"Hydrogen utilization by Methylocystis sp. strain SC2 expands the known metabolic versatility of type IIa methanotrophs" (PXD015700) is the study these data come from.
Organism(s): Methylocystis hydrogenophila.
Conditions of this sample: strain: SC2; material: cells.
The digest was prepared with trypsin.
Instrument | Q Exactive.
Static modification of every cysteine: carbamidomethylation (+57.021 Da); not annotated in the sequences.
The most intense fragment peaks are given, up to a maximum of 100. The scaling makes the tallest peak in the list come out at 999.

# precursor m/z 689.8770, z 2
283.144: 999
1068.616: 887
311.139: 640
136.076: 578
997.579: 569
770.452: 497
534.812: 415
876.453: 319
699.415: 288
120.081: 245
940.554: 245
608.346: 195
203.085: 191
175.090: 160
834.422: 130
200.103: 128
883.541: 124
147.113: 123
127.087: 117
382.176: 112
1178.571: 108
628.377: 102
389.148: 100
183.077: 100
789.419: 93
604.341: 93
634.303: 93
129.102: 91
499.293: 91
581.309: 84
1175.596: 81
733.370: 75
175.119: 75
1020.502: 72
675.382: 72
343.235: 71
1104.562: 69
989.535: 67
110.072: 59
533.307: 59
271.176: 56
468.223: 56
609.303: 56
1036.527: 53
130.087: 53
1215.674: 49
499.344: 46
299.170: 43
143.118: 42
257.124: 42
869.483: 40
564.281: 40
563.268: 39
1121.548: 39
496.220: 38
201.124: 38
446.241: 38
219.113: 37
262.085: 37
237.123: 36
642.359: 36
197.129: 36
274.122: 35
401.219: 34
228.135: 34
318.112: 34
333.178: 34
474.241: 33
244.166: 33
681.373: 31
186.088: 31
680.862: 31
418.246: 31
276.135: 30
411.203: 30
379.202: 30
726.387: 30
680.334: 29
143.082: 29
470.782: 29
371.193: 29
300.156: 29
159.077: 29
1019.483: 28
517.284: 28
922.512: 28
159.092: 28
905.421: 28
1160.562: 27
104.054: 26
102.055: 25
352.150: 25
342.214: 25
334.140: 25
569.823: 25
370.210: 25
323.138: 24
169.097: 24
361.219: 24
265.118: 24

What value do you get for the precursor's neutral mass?
1377.739 Da, i.e. (m/z − 1.00728) × 2.

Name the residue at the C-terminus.
K, lysine.

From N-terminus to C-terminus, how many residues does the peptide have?
Residues: 13.

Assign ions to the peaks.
[(102.055, "imm(E)"), (120.081, "imm(F)"), (129.102, "y1-18"), (130.087, "y1-17"), (136.076, "imm(Y)"), (143.082, "internal AA"), (147.113, "y1"), (186.088, "internal AGG"), (197.129, "internal PV"), (219.113, "internal FA"), (228.135, "internal GGL"), (276.135, "internal FAG"), (283.144, "a2"), (299.170, "internal AGGL"), (311.139, "b2"), (343.235, "y3"), (382.176, "b3"), (468.223, "a5"), (470.782, "y9^2"), (496.220, "b5"), (499.293, "y10^2"), (534.812, "y11^2"), (581.309, "a6"), (608.346, "y12^2"), (609.303, "b6"), (628.377, "y5"), (680.334, "b7"), (699.415, "y6"), (733.370, "b8-18"), (770.452, "y7"), (883.541, "y8"), (940.554, "y9"), (997.579, "y10"), (1036.527, "b10"), (1068.616, "y11"), (1215.674, "y12")]

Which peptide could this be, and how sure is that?
YFAGGLAAERPVK [99%]

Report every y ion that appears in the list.
y1, y3, y5, y6, y7, y8, y9, y10, y11 and y12.